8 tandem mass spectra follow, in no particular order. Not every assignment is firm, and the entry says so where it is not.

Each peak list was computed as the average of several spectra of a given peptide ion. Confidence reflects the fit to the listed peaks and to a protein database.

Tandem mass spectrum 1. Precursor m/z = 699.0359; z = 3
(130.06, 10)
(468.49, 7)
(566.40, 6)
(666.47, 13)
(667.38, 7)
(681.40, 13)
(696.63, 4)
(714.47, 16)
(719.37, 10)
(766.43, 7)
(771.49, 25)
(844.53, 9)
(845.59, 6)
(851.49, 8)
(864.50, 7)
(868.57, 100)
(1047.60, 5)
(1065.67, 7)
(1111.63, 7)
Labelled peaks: [(714.47, "y6"), (771.49, "y7"), (868.57, "y8"), (666.47, "b6"), (696.63, "y6-H2O"), (1047.60, "b10-NH3"), (667.38, "b6 iso1")]
Top candidate: THNVITVNGQYPGPTLEVR (highly likely)
Molecular formula: C92H147N27O29
Order taken from the database: T1-T6, V7-Y11, P14-R19

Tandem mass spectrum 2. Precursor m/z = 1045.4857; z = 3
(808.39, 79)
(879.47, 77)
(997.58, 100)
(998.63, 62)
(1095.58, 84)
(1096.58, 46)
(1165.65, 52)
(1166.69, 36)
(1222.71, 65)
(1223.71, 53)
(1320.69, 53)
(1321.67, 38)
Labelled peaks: [(808.39, "y7"), (879.47, "y8"), (1095.58, "y10"), (1320.69, "y12"), (997.58, "b9"), (1165.65, "b11"), (1222.71, "b12"), (998.63, "b9 iso1"), (1096.58, "y10 iso1"), (1166.69, "b11 iso1"), (1321.67, "y12 iso1")]
Top candidate: TDVDRPVITPAGPSGPSS(ph)PQSEAGESNVFR (about even) or TDVDRPVITPAGPS(ph)GPSSPQSEAGESNVFR (less likely) or TDVDRPVITPAGPSGPS(ph)SPQSEAGESNVFR (less likely)

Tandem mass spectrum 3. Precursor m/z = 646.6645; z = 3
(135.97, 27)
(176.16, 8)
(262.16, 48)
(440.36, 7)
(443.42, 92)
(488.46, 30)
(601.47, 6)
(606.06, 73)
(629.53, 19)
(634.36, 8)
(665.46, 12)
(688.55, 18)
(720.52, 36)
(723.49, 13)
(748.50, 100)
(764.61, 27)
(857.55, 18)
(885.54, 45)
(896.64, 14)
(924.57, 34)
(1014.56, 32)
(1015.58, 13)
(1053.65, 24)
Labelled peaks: [(262.16, "y2"), (924.57, "y8"), (1053.65, "y9"), (748.50, "b6"), (885.54, "b7"), (443.42, "b7²⁺"), (1014.56, "b8"), (688.55, "b11²⁺"), (488.46, "b12³⁺"), (896.64, "b15²⁺"), (606.06, "b10-H2O²⁺"), (857.55, "a7"), (135.97, "immonium Y"), (1015.58, "b8 iso1")]
Top candidate: SLYRPMHEITFSTIDK (highly likely)
Molecular formula: C87H136N22O26S
Order taken from the database: S1-M6, I9-F11, T13-I14

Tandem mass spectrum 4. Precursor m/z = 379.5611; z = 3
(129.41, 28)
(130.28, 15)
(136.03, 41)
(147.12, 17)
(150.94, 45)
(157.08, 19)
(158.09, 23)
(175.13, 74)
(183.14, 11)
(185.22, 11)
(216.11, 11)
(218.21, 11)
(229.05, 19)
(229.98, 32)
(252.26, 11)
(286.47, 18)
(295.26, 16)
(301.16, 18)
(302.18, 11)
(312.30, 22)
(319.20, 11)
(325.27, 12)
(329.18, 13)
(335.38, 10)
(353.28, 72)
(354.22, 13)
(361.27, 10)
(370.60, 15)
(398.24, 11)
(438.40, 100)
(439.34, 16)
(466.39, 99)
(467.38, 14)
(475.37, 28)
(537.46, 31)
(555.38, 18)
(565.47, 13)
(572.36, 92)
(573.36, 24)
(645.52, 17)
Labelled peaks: [(175.13, "y1"), (312.30, "y2"), (475.37, "y3"), (572.36, "y4"), (353.28, "b3"), (466.39, "b4"), (565.47, "b5"), (325.27, "a3"), (295.26, "y2-NH3 or y7³⁺"), (136.03, "immonium Y"), (354.22, "b3 iso1"), (467.38, "b4 iso1"), (573.36, "y4 iso1")]
Top candidate: RPVIVPYHR (almost certain)
Molecular formula: C53H85N17O11
Order taken from the database: R1-V3

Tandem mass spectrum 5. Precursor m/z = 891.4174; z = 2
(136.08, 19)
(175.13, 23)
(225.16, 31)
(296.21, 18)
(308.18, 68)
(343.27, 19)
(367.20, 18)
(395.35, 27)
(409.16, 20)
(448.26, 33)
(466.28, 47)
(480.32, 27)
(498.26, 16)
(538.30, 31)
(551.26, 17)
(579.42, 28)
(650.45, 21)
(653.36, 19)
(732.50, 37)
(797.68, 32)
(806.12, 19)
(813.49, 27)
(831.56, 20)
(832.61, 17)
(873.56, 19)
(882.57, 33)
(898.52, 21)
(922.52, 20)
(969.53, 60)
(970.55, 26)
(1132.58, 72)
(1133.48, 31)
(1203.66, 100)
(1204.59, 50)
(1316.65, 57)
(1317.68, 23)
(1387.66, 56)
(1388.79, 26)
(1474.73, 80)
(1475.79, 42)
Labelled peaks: [(175.13, "y1"), (409.16, "y3"), (538.30, "y4"), (653.36, "y5"), (898.52, "y7"), (969.53, "y8"), (1132.58, "y9"), (1203.66, "y10"), (1316.65, "y11"), (1387.66, "y12"), (1474.73, "y13"), (308.18, "b3"), (395.35, "b4"), (466.28, "b5"), (579.42, "b6"), (650.45, "b7"), (813.49, "b8"), (448.26, "b5-H2O"), (367.20, "a4"), (551.26, "a6"), (882.57, "precursor-H2O²⁺"), (136.08, "immonium Y"), (970.55, "y8 iso1"), (1133.48, "y9 iso1"), (1204.59, "y10 iso1"), (1317.68, "y11 iso1"), (1388.79, "y12 iso1"), (1475.79, "y13 iso1")]
Top candidate: VAHSALAYAMNDEFSR (almost certain)
Molecular formula: C77H116N22O25S
Order taken from the database: V1-H3, M10-N11, F14-S15

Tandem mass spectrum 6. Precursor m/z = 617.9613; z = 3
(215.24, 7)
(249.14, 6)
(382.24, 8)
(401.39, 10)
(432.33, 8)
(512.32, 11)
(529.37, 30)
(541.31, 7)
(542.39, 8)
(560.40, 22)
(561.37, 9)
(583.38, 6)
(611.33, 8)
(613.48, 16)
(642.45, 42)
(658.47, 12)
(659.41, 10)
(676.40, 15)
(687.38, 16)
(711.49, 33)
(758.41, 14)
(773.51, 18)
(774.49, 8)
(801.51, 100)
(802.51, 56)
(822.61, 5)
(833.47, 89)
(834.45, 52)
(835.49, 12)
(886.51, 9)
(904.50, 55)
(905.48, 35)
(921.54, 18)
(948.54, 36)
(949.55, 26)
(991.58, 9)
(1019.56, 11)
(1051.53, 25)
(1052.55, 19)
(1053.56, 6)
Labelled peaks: [(560.40, "y4"), (833.47, "y7"), (904.50, "y8"), (1051.53, "y9"), (801.51, "b6"), (401.39, "b6²⁺"), (948.54, "b7"), (1019.56, "b8"), (711.49, "b12²⁺"), (542.39, "y4-H2O"), (886.51, "y8-H2O"), (382.24, "b3-NH3"), (613.48, "a5"), (773.51, "a6"), (561.37, "y4 iso1"), (802.51, "b6 iso1"), (834.45, "y7 iso1"), (905.48, "y8 iso1"), (949.55, "b7 iso1"), (1052.55, "y9 iso1")]
Top candidate: RIEELC(cam)FASADEHFK (highly likely)
Molecular formula: C81H122N22O26S
Order taken from the database: R1-C6, S9-D11, H13-K15

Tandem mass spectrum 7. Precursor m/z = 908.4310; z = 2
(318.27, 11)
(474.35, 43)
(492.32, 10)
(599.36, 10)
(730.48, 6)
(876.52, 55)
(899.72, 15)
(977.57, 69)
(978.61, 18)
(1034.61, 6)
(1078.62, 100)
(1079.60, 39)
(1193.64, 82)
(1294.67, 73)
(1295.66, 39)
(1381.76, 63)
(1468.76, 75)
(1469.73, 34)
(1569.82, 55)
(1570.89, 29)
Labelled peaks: [(474.35, "y3"), (876.52, "y6"), (977.57, "y7"), (1078.62, "y8"), (1193.64, "y9"), (1294.67, "y10"), (1381.76, "y11"), (1468.76, "y12"), (1569.82, "y13"), (730.48, "y5-NH3"), (899.72, "precursor-H2O²⁺"), (978.61, "y7 iso1"), (1079.60, "y8 iso1"), (1295.66, "y10 iso1"), (1469.73, "y12 iso1"), (1570.89, "y13 iso1")]
Top candidate: VFTSSTDTTESWLWR (almost certain)
Molecular formula: C82H118N20O27
Order taken from the database: V1-F2, E10-W12, L13-R15

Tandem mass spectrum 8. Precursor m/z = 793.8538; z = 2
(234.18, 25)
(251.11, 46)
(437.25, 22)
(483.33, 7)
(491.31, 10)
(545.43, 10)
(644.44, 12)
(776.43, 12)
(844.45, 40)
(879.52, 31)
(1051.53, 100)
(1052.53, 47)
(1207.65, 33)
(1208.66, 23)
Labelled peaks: [(234.18, "y2"), (879.52, "y8"), (1051.53, "y10"), (1207.65, "y12"), (251.11, "b2"), (437.25, "b4"), (545.43, "y5-H2O"), (644.44, "y6-H2O"), (1052.53, "y10 iso1"), (1208.66, "y12 iso1")]
Top candidate: SYEGVGDC(cam)GVTEVSK (highly likely)
Molecular formula: C65H103N17O27S
Order taken from the database: S1-Y2, G6-D7, C8-V13, S14-K15

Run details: The material is from Zea mays. Spectra were acquired by HCD fragmentation. The fragment scans are low resolution (about ±0.5 m/z).